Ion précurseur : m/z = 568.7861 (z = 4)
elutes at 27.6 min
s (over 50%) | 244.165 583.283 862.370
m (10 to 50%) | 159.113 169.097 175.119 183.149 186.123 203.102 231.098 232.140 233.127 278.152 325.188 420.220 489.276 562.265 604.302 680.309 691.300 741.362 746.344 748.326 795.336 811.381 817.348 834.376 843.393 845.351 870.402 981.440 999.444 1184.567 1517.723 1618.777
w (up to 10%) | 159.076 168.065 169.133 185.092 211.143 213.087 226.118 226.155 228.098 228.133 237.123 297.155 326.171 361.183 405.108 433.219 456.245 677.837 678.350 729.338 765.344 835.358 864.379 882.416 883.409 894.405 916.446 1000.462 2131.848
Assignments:
1184.567 y10
203.102 a2
1618.777 y14
489.276 y4
981.440 y8-H2O
325.188 internal-PLN
231.098 b2
175.119 y1
741.362 y6
999.444 y8
232.140 y2
870.402 y7
604.302 y5
1517.723 y13
677.837 y12^2
213.087 b2-H2O
433.219 y11^3
228.133 internal-GIG
916.446 y16^2
361.183 y3
Assignment: TEPLNVTYGIGKEEHDKEGR, almost certain, 99%
Molecular formula: C97H154N28O35 | Theoretical neutral mass: 2271.1131 Da | Precursor error: +0.9 ppm | Intensity explained: 28% | Backbone bonds with an ion: 15 of 19 | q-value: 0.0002 | Neutral mass: 2271.115 Da

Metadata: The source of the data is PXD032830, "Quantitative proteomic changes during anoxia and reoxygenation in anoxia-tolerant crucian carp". The study asks how the proteome of the anoxia-tolerant crucian carp responds to anoxia and reoxygenation. Brain, heart and liver from fish kept in normoxia, five days of anoxia, or five days of anoxia plus one day of reoxygenation (six fish per group) were analysed by label-free proteomics. Conditions of this sample: organism: Carassius carassius. The protein sample was treated with trypsin for digestion. Spectra from Q Exactive.